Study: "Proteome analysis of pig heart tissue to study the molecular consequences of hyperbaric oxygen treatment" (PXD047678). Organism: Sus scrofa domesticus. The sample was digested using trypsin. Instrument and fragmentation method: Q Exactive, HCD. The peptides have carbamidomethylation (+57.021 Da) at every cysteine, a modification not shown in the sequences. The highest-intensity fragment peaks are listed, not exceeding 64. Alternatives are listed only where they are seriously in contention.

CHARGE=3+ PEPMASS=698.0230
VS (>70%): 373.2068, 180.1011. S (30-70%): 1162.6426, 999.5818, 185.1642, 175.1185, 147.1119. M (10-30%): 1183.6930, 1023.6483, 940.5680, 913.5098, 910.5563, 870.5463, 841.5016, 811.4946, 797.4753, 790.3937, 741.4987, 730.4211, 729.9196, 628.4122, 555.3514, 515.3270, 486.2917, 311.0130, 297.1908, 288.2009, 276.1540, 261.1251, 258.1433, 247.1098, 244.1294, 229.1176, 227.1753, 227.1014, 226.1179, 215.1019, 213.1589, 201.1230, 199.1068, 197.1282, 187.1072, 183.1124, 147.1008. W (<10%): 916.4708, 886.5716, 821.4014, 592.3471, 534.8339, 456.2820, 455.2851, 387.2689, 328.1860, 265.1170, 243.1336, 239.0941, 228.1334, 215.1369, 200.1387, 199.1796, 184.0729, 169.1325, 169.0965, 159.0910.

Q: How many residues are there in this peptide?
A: Length: 17 residues.

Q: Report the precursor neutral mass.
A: 2091.047 Da, obtained as 3 × (m/z − 1.00728).

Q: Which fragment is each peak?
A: {"y1 +R": 175.12, "y2 +I": 288.20, "y3 +V": 387.27, "y4 +Q": 515.33, "y5 +L": 628.41, "y6 +L": 741.50, "y7 +E": 870.55, "y8 +E": 999.58, "y9 +Y": 1162.64, "y12++ +PAK": 729.92, "y15++ +EED": 916.47, "b2 +LM[+15.9949]": 261.13, "b2-CH4SO": 197.13, "internal PAK": 297.19, "y12++ iso1": 730.42}

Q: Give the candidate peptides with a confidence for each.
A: LM[+15.9949]EEDPAKYEELLQVIR
Estimated probability: 99%